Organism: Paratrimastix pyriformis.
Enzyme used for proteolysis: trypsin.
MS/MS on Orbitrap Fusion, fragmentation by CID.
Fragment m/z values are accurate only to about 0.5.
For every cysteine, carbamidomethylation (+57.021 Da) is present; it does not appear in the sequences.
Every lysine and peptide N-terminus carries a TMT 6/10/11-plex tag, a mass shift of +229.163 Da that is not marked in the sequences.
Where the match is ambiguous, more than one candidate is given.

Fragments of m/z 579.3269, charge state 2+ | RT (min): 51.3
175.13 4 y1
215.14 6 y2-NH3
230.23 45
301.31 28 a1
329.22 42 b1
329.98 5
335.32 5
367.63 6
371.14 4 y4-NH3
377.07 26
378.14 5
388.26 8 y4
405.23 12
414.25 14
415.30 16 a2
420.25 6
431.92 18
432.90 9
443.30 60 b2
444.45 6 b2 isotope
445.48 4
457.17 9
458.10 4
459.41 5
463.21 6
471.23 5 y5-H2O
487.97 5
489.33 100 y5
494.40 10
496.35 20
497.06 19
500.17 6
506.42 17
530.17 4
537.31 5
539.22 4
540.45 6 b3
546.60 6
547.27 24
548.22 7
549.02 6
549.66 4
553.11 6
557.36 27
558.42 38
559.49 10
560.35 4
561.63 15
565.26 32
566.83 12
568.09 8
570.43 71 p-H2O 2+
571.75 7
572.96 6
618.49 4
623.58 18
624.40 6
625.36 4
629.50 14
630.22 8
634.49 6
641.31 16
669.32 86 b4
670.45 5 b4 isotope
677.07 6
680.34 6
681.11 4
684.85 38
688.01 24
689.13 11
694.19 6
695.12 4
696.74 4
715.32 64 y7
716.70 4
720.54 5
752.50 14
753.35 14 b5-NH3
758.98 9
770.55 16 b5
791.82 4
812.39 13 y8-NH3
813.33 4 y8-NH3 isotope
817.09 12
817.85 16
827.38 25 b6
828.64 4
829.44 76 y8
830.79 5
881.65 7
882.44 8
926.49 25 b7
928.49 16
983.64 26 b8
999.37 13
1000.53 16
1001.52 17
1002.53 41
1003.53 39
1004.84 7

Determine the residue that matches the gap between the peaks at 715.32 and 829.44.
The residue mass of asparagine (N) is 114.04, which matches the gap of 114.12.

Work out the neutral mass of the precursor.
Computed: 1156.639 Da. Method: (m/z − 1.00728) × 2.

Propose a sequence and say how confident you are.
VNPETGVGR
Match confidence: 0.99

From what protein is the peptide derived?
Notchless protein (PAPYR_284, A0ABQ8UX47), residues 219 to 227.